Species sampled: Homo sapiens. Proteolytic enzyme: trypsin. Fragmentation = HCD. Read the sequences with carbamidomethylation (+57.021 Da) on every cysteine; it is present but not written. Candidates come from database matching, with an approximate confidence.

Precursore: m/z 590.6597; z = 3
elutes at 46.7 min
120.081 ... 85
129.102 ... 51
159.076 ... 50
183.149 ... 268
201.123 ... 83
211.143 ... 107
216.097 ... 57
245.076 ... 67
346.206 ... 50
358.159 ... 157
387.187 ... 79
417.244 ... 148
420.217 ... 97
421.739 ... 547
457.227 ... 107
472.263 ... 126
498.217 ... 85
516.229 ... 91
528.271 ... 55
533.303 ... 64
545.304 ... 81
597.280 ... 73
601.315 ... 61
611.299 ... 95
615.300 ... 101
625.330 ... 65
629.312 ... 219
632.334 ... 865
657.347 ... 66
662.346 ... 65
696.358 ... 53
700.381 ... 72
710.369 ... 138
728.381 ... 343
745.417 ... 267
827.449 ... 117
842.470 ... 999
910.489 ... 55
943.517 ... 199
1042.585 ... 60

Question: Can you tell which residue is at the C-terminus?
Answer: The residue is lysine (K).

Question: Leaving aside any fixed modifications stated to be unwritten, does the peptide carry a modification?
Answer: Modified: yes (deamidation on Q5).

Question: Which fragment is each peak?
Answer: 842.470 (y8), 632.334 (y6), 421.739 (y8²⁺), 728.381 (b7), 183.149 (int. PI-CO), 745.417 (y7), 629.312 (b6), 943.517 (y9), 358.159 (int. IDQ[+0.9840]), 417.244 (y4), 710.369 (b7-H2O), 472.263 (y9²⁺), 827.449 (b8), 457.227 (int. DQ[+0.9840]LV), 211.143 (int. PI), 611.299 (b6-H2O), 516.229 (b5), 498.217 (b5-H2O), 201.123 (y2-NH3), 545.304 (y5), 387.187 (b4), 700.381 (a7), 245.076 (int. DQ[+0.9840]), 625.330 (int. PISQAQ), 601.315 (a6), 1042.585 (y10), 216.097 (int. SQ), 910.489 (b9-H2O), 528.271 (y5-NH3), 129.102 (y1-H2O), 159.076 (b2), 346.206 (y3)

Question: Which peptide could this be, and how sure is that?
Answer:
1. TGIDQ[+0.9840]LVVTPISQAQAK | very strong

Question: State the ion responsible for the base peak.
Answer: m/z 842.470 is y8: the last 8 residues (PISQAQAK), charge 1+.

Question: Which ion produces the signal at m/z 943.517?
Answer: Ion: y9. m/z: 943.517. Corresponds to the last 9 residues (TPISQAQAK), charge 1+.

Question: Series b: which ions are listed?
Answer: b2, b4, b5, b6, b7 and b8.

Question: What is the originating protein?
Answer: ATP-dependent RNA helicase DHX8 (DHX8, Q14562), residues 869 to 885.